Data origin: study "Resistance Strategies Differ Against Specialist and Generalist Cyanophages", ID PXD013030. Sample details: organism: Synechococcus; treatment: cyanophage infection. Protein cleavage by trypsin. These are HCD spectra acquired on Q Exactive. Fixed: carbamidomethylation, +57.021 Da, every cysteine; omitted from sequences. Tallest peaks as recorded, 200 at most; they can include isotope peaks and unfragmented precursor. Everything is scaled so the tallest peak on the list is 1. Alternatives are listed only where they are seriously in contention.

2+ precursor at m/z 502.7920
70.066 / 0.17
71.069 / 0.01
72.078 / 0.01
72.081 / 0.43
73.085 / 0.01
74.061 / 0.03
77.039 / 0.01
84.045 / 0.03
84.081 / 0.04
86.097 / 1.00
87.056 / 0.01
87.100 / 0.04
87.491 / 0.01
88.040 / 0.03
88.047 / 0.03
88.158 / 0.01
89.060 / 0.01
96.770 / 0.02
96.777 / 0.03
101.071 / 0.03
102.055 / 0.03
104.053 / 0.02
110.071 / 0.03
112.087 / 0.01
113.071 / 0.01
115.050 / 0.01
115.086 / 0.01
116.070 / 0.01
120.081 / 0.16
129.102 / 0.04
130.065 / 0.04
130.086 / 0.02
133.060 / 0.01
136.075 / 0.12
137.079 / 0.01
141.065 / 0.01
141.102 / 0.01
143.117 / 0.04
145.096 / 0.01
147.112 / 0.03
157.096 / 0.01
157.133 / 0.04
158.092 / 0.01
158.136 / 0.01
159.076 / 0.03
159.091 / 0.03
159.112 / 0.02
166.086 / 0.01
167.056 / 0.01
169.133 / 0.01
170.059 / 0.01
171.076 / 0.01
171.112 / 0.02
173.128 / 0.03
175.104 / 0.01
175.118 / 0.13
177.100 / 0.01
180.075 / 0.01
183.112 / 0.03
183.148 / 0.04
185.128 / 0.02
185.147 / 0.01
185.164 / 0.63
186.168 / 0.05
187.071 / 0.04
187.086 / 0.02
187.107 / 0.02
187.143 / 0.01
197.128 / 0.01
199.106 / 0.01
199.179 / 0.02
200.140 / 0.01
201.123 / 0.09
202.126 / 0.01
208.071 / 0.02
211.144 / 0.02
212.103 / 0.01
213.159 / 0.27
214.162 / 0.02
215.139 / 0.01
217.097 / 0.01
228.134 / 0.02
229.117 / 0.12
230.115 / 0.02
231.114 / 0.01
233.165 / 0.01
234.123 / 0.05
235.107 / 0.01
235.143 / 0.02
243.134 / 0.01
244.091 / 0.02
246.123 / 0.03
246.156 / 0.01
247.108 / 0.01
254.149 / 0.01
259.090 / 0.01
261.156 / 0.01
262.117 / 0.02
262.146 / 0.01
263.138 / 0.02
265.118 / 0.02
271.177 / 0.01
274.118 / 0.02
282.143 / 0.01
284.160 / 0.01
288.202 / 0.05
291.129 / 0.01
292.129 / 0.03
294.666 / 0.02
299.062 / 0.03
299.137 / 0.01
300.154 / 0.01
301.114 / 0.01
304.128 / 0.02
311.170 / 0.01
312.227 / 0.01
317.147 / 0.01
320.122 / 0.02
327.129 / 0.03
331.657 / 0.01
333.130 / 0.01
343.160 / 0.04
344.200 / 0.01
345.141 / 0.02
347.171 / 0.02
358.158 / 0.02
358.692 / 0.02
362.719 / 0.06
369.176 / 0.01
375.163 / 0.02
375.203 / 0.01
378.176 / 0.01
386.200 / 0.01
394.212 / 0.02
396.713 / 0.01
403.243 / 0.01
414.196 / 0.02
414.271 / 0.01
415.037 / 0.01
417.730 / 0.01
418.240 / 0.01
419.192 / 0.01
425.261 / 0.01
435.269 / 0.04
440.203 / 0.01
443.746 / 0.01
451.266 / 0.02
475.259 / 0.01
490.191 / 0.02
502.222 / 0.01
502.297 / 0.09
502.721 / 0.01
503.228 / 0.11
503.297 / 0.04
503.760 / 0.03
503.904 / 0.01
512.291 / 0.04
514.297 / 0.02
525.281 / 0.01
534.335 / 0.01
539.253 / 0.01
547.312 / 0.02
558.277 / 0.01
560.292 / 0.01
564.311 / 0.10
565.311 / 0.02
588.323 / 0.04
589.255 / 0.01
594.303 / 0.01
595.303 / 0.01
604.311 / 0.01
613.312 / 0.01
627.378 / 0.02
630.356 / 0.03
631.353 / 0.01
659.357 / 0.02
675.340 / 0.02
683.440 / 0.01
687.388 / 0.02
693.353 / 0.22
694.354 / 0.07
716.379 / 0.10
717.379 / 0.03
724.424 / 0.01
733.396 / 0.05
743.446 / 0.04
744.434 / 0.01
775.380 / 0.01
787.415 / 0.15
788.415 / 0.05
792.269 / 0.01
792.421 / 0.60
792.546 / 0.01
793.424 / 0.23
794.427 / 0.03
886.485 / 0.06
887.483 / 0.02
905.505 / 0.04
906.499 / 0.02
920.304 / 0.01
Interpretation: VIVEEFLR
P(correct): 0.99
Alternative assignments: none
Molecular formula: C47H77N11O13
Intensity explained: 57%
Bond coverage: 7 of 7
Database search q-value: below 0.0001
Precursor neutral mass: 1003.569 Da
Order not shown by the fragments: none
Assigned peaks:
mz,ion
72.081,imm V
73.085,imm V 13C
84.045,imm E-H2O
86.097,imm L/I
87.100,imm L/I 13C
102.055,imm E
112.087,imm R-NH3
120.081,imm F
158.092,y(1)-NH3
175.118,y(1)
185.164,a(2)
186.168,a(2) 13C
201.123,internal VE-CO
202.126,internal VE-CO 13C
213.159,b(2)
214.162,b(2) 13C
229.117,internal VE
259.090,internal EE
271.177,y(2)-NH3
288.202,y(2)
312.227,b(3)
358.158,internal VEE
396.713,y(6)^2+
418.240,y(3)-NH3
435.269,y(3)
564.311,y(4)
565.311,y(4) 13C
675.340,y(5)-H2O
693.353,y(5)
694.354,y(5) 13C
792.421,y(6)
793.424,y(6) 13C
794.427,y(6) 13C2
905.505,y(7)